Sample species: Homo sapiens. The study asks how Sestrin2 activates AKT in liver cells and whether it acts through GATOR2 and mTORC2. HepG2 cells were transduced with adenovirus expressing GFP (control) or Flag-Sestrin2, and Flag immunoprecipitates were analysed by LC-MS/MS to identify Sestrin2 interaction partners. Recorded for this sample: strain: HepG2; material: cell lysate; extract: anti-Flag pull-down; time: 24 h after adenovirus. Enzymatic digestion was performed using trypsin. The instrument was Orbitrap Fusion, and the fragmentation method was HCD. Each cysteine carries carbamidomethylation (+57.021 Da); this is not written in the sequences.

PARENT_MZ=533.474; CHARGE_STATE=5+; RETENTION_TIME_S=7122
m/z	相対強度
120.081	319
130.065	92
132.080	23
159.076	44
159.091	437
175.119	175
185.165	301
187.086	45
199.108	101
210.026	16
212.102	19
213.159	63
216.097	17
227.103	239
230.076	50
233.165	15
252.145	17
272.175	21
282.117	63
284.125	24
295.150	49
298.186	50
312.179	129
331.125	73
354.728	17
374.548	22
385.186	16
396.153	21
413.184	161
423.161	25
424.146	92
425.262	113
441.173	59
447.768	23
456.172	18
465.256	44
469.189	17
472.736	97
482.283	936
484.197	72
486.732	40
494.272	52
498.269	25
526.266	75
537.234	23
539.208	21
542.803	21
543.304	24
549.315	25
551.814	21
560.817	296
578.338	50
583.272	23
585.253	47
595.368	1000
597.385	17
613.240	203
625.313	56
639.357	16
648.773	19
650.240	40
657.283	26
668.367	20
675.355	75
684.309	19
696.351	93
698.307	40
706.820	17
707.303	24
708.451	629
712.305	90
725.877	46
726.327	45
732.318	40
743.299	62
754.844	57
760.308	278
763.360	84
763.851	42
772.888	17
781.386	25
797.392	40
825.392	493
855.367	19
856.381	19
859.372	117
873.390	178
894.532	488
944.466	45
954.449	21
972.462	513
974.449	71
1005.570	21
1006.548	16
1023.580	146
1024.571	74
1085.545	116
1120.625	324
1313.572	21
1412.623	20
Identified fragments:
m/z 175.119: y1
m/z 312.179: y2
m/z 425.262: y3
m/z 482.283: y4
m/z 595.368: y5
m/z 298.186: y5²⁺
m/z 708.451: y6
m/z 354.728: y6²⁺
m/z 894.532: y7
m/z 447.768: y7²⁺
m/z 1023.580: y8
m/z 1120.625: y9
m/z 560.817: y9²⁺
m/z 675.355: y12²⁺
m/z 725.877: y13²⁺
m/z 213.159: b2
m/z 494.272: b5
m/z 625.313: b6
m/z 696.351: b7
m/z 825.392: b8
m/z 972.462: b9
m/z 486.732: b9²⁺
m/z 1085.545: b10
m/z 295.150: y2-NH3
m/z 465.256: y4-NH3
m/z 578.338: y5-NH3
m/z 1005.570: y8-H2O
m/z 1006.548: y8-NH3
m/z 551.814: y9-H2O²⁺
m/z 781.386: y14-NH3²⁺
m/z 954.449: b9-H2O
m/z 763.360: b15-H2O²⁺
m/z 763.851: b15-NH3²⁺
m/z 185.165: a2
m/z 797.392: a8
m/z 944.466: a9
m/z 159.076: TG internal
m/z 199.108: PE-CO internal
m/z 216.097: TGG internal
m/z 227.103: PE internal
m/z 230.076: GGD internal
m/z 282.117: GSH internal
m/z 331.125: TGGD internal
m/z 413.184: PEW internal
m/z 469.189: HMAE internal
m/z 526.266: PEWL internal
m/z 120.081: imm(F)
m/z 159.091: imm(W)
Hits:
- LVGSHMAEFLQTGGDPEWLLGLHR (prob. 0.99)
Molecular formula: C120H183N33O34S
Monoisotopic mass: 2662.3326 Da
Specificity: one end was not made by the enzyme
Order not shown by the fragments: L1-V2, G3-H5, G13-D15